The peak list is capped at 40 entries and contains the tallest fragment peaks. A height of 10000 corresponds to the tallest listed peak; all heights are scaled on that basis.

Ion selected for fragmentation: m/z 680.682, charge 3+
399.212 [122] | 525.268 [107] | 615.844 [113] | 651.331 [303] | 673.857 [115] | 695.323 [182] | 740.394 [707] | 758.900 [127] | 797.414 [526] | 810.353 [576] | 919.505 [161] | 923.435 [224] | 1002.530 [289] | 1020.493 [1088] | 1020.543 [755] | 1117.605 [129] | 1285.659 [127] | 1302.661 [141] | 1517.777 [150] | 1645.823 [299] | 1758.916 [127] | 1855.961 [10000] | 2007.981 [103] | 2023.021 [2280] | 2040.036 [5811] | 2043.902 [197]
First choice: LPVHK[hydroxyisobutyryl]SGNTPLDMNQFR
Estimated confidence: doubtful
Labelled peaks:
399.212 [122] unknown | 525.268 [107] unknown | 615.844 [113] b11^2 | 651.331 [303] unknown | 673.857 [115] unknown | 695.323 [182] y5 | 740.394 [707] unknown | 758.900 [127] unknown | 797.414 [526] unknown | 810.353 [576] y6 | 919.505 [161] b8 | 923.435 [224] y7 | 1002.530 [289] b9-18 | 1020.493 [1088] y8 | 1020.543 [755] b9 | 1117.605 [129] b10 | 1285.659 [127] unknown | 1302.661 [141] unknown | 1517.777 [150] unknown | 1645.823 [299] unknown | 1758.916 [127] unknown | 1855.961 [10000] unknown | 2007.981 [103] unknown | 2023.021 [2280] unknown | 2040.036 [5811] prec | 2043.902 [197] unknown

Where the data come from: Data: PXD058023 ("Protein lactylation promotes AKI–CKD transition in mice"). Organism of origin: Mus musculus. Sample details: material: kidney. Enzyme used for proteolysis: trypsin. The spectra were recorded on timsTOF Pro. Fragments with a clear isotope pattern were recalculated as singly charged ions.